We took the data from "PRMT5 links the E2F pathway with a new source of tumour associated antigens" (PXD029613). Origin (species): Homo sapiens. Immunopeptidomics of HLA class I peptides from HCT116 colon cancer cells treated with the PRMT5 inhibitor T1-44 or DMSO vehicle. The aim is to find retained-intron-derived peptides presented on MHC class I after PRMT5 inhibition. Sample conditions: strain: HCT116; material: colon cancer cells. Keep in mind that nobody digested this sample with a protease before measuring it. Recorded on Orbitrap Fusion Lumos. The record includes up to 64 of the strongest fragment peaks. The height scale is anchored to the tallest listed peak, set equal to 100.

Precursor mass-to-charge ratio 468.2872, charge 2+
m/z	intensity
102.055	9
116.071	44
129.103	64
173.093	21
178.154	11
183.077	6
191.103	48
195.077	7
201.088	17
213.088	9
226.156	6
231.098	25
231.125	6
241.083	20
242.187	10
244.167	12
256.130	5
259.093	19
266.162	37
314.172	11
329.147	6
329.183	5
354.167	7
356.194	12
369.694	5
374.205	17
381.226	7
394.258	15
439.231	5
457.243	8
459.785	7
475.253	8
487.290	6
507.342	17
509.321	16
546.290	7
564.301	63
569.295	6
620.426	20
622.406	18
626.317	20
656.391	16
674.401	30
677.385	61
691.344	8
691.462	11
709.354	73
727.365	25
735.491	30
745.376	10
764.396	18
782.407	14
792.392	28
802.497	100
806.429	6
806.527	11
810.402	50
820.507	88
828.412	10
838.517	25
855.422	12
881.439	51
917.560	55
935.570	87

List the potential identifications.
{"EALIKHKP": 0.99}

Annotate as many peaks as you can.
102.055 -> a1 | 116.071 -> y1 | 173.093 -> a2 | 183.077 -> b2-H2O | 201.088 -> b2 | 226.156 -> y2-H2O | 244.167 -> y2 | 314.172 -> b3 | 381.226 -> y3 | 394.258 -> internal KHK | 507.342 -> internal IKHK | 509.321 -> y4 | 622.406 -> y5 | 674.401 -> b6-H2O | 735.491 -> y6 | 802.497 -> b7-H2O | 806.527 -> y7 | 820.507 -> b7 | 935.570 -> prec

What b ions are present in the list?
b2, b3 and b7.

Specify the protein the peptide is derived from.
T-complex protein 1 subunit zeta (CCT6A, P40227), residues 420 to 427.

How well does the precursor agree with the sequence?
The expected m/z is 468.2873, making the error -0.2 ppm.